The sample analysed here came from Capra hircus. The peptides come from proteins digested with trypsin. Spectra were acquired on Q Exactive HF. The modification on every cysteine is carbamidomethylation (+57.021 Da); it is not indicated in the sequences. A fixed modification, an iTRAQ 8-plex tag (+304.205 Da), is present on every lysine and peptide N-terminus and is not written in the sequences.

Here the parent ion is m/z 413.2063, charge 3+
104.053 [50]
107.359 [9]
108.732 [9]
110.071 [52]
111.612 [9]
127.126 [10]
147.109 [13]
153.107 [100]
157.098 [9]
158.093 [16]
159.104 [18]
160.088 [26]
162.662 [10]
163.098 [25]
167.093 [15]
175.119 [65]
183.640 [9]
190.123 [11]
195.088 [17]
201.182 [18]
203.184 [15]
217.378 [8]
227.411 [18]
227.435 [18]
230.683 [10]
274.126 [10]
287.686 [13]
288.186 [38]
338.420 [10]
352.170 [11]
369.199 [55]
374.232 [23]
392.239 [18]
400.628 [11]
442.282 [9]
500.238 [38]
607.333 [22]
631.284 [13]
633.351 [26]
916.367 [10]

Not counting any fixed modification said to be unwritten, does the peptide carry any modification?
No, there is none to report.

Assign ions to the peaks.
- 104.053: imm M
- 110.071: imm H
- 158.093: y1-NH3
- 175.119: y1
- 352.170: y3-NH3
- 369.199: y3
- 392.239: b1
- 500.238: y4
- 607.333: b3
- 631.284: y5

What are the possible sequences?
STNMMGHR [very strong, 98%]

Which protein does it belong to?
Translocation protein SEC62 (SEC62, A0A452FE89), residues 40 to 47.

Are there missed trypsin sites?
Count: 0.

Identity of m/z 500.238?
m/z 500.238 is labelled y4, which refers to the last 4 residues (MGHR), charge 1+.

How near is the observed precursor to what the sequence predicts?
With a calculated m/z of 413.2076, the error comes to -3.2 ppm.